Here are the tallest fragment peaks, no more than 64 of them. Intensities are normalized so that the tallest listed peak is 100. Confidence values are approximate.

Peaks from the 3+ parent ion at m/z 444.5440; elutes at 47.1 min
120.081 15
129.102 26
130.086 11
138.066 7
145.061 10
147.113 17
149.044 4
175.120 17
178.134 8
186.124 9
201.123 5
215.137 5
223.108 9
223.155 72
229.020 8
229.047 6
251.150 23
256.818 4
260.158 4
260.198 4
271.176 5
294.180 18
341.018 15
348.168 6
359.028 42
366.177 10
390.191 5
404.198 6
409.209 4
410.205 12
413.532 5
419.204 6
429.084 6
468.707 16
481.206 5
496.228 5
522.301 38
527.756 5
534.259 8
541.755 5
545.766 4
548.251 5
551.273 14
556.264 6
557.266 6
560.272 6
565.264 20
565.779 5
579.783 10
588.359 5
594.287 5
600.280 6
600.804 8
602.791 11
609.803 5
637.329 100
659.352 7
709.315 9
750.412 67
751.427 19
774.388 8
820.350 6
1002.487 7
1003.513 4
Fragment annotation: 522.30 is y4, 129.10 is y1-H2O, 294.18 is y2, 147.11 is y1, 120.08 is F immonium, 130.09 is y1-NH3, 145.06 is b2, 774.39 is y6, 1002.49 is y8, 659.35 is y5, 557.27 is y9-NH3++, 594.29 is y10++, 565.78 is y9++, 409.21 is y3
Matches:
* GSGQDIDHLDFK	99%
Mods: none | Molecular formula: C57H86N16O21 | Calculated mass: 1330.6153 Da | Error: -3.9 ppm | Share of listed intensity explained: 21% | From protein: Ras-specific guanine nucleotide-releasing factor 1 (RASGRF1, Q13972) | Location: 538-549 | Taxon: Homo sapiens | Order not shown by the fragments: G1-S2, D5-I6

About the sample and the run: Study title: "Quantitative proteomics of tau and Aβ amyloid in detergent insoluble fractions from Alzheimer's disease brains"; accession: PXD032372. The sample was obtained from Homo sapiens. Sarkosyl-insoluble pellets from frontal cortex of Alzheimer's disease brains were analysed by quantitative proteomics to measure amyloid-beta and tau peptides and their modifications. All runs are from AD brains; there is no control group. Sample conditions: material: frontal cortex; clinical group: Alzheimer's disease. For digestion, trypsin was used. Fragmentation: HCD; instrument: Orbitrap Eclipse.